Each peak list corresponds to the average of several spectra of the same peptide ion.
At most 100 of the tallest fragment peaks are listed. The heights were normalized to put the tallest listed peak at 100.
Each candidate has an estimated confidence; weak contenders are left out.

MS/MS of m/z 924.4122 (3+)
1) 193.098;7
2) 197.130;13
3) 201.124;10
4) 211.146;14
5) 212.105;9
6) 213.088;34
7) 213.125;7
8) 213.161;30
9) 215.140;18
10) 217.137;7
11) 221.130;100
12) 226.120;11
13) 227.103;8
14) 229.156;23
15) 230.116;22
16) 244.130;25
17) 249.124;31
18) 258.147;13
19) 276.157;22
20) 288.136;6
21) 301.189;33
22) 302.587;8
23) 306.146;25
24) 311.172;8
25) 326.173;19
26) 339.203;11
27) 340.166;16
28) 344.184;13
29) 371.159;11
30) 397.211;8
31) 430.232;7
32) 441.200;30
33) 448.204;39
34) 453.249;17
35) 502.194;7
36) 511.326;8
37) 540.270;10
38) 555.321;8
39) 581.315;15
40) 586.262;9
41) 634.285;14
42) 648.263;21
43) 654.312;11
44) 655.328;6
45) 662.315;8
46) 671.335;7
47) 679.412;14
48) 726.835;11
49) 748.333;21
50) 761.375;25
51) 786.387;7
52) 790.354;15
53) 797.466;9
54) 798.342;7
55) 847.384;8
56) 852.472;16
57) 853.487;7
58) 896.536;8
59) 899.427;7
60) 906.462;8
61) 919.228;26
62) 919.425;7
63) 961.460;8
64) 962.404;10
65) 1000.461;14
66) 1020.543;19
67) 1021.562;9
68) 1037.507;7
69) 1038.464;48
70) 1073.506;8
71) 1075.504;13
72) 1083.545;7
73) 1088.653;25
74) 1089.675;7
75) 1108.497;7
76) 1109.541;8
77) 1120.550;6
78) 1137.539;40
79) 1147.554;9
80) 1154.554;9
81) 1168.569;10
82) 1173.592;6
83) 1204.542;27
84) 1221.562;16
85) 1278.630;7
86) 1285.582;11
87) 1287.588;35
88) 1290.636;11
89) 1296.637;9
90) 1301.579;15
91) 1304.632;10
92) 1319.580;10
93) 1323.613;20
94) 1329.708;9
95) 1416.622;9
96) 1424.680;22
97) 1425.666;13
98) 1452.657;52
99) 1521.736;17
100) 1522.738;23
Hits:
1. TFGFGAGREDVWEP(+31.99)DLDVNWGDEK - 99%
Molecular formula: C123H171N31O43; Calculated monoisotopic mass: 2770.2147 Da; Intensity explained: 34%; Bond coverage: 12 of 23; Protein's organism: Escherichia coli
What each peak is: 221.130 a2; 249.124 b2; 258.147 y2-H2O; 276.157 y2; 288.136 b3-H2O; 306.146 b3; 448.204 y4; 634.285 y5; 662.315 b12^2+; 726.835 b13^2+; 748.333 y6; 847.384 y7; 1038.464 b10; 1075.504 y9; 1109.541 a11; 1137.539 b11; 1301.579 y11-H2O; 1319.580 y11; 1323.613 b12; 1424.680 a13; 1425.666 a13 iso1; 1452.657 b13

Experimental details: Sample species: Escherichia coli. Ions fragmented via HCD.